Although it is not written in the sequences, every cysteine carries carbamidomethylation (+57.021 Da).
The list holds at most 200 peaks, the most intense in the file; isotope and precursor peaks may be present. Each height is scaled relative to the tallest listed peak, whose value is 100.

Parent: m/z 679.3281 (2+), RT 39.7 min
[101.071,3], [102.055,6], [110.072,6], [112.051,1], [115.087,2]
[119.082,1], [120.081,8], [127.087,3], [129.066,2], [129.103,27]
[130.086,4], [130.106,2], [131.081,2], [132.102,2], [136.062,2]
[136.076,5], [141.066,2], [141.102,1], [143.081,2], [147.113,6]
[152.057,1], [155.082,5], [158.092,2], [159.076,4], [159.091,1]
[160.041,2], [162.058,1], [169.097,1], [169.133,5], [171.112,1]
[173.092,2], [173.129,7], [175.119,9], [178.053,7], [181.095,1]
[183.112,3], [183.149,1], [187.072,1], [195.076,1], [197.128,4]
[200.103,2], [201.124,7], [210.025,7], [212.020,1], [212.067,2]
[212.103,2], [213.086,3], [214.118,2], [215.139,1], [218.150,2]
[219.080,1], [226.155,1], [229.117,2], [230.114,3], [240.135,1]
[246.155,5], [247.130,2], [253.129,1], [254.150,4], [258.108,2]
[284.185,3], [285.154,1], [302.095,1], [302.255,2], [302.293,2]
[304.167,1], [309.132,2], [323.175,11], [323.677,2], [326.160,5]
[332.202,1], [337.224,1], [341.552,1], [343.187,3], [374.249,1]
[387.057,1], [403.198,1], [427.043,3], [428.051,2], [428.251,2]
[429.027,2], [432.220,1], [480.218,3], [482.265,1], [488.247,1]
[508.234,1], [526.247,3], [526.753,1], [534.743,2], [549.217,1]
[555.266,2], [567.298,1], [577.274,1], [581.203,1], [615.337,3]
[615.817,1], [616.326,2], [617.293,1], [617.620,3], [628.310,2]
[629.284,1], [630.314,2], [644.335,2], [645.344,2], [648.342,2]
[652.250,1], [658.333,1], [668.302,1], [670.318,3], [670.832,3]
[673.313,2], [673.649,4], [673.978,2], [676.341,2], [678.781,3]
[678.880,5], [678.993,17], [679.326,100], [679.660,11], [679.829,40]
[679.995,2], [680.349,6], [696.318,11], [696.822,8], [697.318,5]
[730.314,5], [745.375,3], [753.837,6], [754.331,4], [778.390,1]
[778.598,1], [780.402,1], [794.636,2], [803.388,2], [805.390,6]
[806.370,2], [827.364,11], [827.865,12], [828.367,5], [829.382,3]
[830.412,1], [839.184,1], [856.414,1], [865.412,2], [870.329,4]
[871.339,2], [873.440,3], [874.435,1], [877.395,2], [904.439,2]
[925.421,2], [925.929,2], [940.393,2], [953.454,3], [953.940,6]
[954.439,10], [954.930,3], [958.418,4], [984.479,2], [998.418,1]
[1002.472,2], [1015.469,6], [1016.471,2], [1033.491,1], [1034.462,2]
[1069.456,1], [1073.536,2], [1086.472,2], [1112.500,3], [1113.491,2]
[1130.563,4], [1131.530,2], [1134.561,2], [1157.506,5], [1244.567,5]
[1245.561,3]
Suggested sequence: WRPDLEEGEAR 0.90
Mods: none
Error: -0.4 ppm
Matched intensity: 28%
Cleavages seen: 5 of 10
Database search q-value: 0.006
Species: Ectocarpus siliculosus
Residues whose order the peaks leave open: W1-R2, P3-D4, L5-E7, G8-E9
Ion assignments:
* 102.055 = E immonium
* 158.092 = y1-NH3
* 159.091 = W immonium
* 175.119 = y1
* 246.155 = y2
* 326.160 = b2-NH3
* 343.187 = b2
* 432.220 = y4
* 508.234 = y9²⁺
* 555.266 = b4
* 670.318 = precursor-H2O²⁺
* 679.326 = precursor²⁺
* 679.829 = precursor²⁺ 13C
* 803.388 = y7
* 1015.469 = y9
* 1016.471 = y9 13C
* 1112.500 = b9

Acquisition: Taxonomy: Ectocarpus siliculosus. Experimental condition: strain: Ec32; material: histones from isolated nuclei; extract: acid-extracted histones, SDS-PAGE gel band, protease digest. Digestion was done with trypsin. Acquisition: HCD on Q Exactive HF-X.